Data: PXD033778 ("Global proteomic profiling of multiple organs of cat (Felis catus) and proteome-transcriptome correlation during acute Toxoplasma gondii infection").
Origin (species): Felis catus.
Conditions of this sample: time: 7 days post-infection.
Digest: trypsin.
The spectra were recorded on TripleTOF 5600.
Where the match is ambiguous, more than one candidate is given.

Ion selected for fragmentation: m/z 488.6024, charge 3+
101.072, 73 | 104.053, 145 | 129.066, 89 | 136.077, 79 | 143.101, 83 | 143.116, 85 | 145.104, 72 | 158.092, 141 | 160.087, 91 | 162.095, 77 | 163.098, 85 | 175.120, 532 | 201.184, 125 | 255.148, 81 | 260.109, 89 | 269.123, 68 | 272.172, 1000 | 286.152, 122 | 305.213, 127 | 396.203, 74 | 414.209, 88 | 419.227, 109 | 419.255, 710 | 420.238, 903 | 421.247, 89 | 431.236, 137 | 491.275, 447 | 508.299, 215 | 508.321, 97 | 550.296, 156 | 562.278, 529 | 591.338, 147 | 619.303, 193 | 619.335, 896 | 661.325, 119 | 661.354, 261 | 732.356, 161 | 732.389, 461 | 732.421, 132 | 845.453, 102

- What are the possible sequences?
  * (+304.21)-DAQIAVMQQR, 99%

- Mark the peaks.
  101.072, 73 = imm Q | 104.053, 145 = imm M | 129.066, 89 = unassigned | 136.077, 79 = unassigned | 143.101, 83 = unassigned | 143.116, 85 = unassigned | 145.104, 72 = unassigned | 158.092, 141 = y1-NH3 | 160.087, 91 = unassigned | 162.095, 77 = unassigned | 163.098, 85 = unassigned | 175.120, 532 = y1 | 201.184, 125 = unassigned | 255.148, 81 = unassigned | 260.109, 89 = MQ internal | 269.123, 68 = unassigned | 272.172, 1000 = unassigned | 286.152, 122 = y2-NH3 | 305.213, 127 = whole tag | 396.203, 74 = unassigned | 414.209, 88 = y3-NH3 | 419.227, 109 = unassigned | 419.255, 710 = unassigned | 420.238, 903 = b1 | 421.247, 89 = unassigned | 431.236, 137 = y3 | 491.275, 447 = b2 | 508.299, 215 = unassigned | 508.321, 97 = unassigned | 550.296, 156 = unassigned | 562.278, 529 = y4 | 591.338, 147 = a3 | 619.303, 193 = unassigned | 619.335, 896 = b3 | 661.325, 119 = unassigned | 661.354, 261 = y5 | 732.356, 161 = unassigned | 732.389, 461 = y6 | 732.421, 132 = b4 | 845.453, 102 = y7

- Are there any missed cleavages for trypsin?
  No site was missed.

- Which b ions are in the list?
  b1, b2, b3 and b4.